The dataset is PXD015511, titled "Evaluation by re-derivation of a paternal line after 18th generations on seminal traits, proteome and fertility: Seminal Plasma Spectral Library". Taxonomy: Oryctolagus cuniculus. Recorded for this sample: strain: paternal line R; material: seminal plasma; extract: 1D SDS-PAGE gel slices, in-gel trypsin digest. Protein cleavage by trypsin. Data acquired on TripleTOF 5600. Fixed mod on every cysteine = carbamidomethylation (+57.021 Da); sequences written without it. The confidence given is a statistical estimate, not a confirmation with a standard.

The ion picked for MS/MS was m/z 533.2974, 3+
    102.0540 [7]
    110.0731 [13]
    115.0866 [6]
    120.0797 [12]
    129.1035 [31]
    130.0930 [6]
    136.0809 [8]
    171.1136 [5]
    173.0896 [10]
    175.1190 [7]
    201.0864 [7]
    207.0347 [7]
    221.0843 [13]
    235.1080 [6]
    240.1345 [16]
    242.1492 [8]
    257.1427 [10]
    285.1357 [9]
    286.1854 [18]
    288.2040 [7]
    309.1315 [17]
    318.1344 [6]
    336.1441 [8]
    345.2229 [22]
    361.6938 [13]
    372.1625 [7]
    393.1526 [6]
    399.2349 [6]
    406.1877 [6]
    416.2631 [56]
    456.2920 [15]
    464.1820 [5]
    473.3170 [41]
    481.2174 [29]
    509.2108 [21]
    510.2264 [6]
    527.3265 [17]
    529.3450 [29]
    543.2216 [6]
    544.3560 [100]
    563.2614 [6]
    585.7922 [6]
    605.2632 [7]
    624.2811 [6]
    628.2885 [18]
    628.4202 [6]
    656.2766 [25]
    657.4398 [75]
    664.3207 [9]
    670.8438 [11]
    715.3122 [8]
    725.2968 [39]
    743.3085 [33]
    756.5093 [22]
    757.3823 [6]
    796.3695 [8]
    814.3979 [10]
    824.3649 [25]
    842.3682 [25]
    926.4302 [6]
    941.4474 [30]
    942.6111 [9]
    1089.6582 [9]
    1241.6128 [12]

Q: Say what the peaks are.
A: 473.32 y_4, 544.36 y_5, 657.44 y_6, 756.51 y_7, 942.61 y_9, 201.09 b_2, 509.21 b_5, 656.28 b_6, 743.31 b_7, 372.16 b_7++, 842.37 b_8, 941.45 b_9, 129.10 y_1-H2O, 286.19 y_2-NH3, 456.29 y_4-NH3, 527.33 y_5-NH3, 725.30 b_7-H2O, 824.36 b_8-H2O, 173.09 a_2, 481.22 a_5, 715.31 a_7, 171.11 internal GL, 235.11 internal FS, 242.15 internal IAG, 285.14 internal HF, 309.13 internal NGH, 102.05 Imm-E, 110.07 Imm-H, 120.08 Imm-F

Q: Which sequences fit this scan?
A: AENGHFSVVIAGLRK (99%)

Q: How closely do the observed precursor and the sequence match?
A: The theoretical m/z is 533.2985, which gives an error of -2.0 ppm.

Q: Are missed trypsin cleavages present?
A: 1, C-terminal to R14.

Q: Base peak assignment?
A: Peak m/z 544.3560 -> y_5: the last 5 residues (AGLRK), charge 1+.

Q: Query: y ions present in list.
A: y4, y5, y6, y7 and y9.